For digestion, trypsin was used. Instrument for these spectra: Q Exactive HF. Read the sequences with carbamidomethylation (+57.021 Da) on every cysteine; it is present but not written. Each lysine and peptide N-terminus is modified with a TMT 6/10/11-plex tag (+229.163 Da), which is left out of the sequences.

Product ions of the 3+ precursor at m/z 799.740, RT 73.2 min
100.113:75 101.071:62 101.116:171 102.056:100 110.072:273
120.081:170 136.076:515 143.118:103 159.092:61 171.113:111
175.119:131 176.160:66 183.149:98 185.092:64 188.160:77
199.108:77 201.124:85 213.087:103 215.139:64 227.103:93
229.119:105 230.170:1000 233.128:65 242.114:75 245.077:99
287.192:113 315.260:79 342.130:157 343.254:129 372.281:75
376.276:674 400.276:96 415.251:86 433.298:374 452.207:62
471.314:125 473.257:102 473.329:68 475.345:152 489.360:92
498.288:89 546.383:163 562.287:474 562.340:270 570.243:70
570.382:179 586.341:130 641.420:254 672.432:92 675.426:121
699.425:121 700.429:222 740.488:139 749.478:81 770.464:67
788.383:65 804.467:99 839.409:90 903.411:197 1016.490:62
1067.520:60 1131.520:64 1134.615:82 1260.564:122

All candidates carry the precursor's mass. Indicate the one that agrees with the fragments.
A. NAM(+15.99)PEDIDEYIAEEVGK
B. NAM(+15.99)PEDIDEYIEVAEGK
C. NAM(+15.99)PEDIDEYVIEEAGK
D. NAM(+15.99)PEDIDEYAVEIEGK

NAM(+15.99)PEDIDEYAVEIEGK, labeled D.

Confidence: almost certain
Fragment annotation: imm(E) at 102.056, imm(Y) at 136.076, tag ion at 230.170, int(PED) at 342.130, y1 at 376.276, b2 at 415.251, y2 at 433.298, b3-CH4SO at 498.288, b3 at 562.287, y3 at 562.340, int(PEDID) at 570.243, y4 at 675.426, b5 at 788.383, y5 at 804.467, b6-CH4SO at 839.409, b6 at 903.411, b7 at 1016.490, b8-CH4SO at 1067.520, b8 at 1131.520, b9 at 1260.564